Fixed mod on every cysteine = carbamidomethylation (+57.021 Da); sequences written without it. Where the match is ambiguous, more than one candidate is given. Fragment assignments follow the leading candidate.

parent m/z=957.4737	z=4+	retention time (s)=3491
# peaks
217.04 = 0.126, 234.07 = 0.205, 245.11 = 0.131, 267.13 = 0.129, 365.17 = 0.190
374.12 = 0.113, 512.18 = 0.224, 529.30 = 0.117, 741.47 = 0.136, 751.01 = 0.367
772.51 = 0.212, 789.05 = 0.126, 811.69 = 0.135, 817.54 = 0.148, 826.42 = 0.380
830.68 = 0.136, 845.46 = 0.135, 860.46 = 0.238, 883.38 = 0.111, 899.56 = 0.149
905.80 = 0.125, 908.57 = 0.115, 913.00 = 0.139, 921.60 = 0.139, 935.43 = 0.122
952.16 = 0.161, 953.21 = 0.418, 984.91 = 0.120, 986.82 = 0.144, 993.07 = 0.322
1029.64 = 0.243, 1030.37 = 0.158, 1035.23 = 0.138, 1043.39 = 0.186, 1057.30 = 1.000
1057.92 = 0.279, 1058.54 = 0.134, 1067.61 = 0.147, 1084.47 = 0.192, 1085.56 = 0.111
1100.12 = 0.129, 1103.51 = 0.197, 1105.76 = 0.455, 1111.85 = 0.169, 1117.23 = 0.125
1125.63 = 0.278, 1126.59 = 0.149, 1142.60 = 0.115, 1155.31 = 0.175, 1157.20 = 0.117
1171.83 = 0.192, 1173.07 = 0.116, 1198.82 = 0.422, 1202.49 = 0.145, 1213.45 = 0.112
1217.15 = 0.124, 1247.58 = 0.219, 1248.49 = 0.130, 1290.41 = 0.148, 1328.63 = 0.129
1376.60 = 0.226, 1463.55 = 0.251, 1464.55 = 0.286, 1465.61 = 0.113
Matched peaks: 217.04 a2 or y2-17 | 234.07 y2 | 245.11 b2 | 365.17 y3 | 512.18 y4 | 751.01 b19^3 | 845.46 b7 | 921.60 y15^2 | 993.07 b17^2 | 1057.30 b18^2 | 1084.47 y9 | 1085.56 y9 13C | 1103.51 b9 | 1105.76 b28^3 | 1125.63 b19^2 | 1247.58 y10 | 1248.49 y10 13C | 1290.41 b22^2 | 1376.60 y11 | 1463.55 y12 | 1464.55 y12 13C
Rank 1: IMAEREDEELLRPVTTTQHLSEYKSELDFMSK as its M+1 isotope - high, 90%
Modifications: none | Monoisotopic mass: 3824.8601 Da | Matched intensity: 43% | Bonds covered: 13 of 31 | From protein: Titin (TTN, Q8WZ42) | Protein's organism: Homo sapiens | Observed mass: 3825.866 Da (M+1 peak)

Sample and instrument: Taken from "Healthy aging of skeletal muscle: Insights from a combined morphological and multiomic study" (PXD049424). This one is from Homo sapiens. Experimental condition: material: skeletal muscle biopsy; clinical group: healthy (no neuromuscular disorder); extract: whole tissue protein lysate, tryptic digest. Proteins were subjected to digestion with trypsin. The instrument in this experiment was Orbitrap Fusion Lumos; ions were fragmented by HCD. The fragment scans are low resolution (about ±0.5 m/z).